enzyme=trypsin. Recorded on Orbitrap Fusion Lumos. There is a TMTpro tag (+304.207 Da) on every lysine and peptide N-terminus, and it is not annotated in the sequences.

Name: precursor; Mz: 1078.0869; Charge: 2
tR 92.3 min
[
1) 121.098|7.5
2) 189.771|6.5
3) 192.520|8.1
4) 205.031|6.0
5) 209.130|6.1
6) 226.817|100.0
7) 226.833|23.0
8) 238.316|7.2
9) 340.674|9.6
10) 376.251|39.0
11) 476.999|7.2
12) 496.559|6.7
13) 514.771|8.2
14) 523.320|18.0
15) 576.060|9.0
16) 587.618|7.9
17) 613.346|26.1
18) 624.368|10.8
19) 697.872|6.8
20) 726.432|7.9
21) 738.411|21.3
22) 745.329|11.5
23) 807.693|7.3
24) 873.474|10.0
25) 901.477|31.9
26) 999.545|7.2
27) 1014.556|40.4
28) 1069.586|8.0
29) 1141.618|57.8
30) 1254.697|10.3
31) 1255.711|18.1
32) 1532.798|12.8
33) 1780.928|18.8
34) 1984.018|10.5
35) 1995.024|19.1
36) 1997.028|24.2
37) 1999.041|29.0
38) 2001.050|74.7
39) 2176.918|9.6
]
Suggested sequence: AFTNYLPGFNIPMLPR (high, 99%)
Mass error: -1.3 ppm | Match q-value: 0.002 | Order not fixed by the main ion series: P7-N10, P12-R16
Assignments: b1 = 376.251 | b2 = 523.320 | y5 = 613.346 | b3 = 624.368 | y6 = 726.432 | b4 = 738.411 | a5 = 873.474 | b5 = 901.477 | b6 = 1014.556 | y10 = 1141.618 | y11 = 1254.697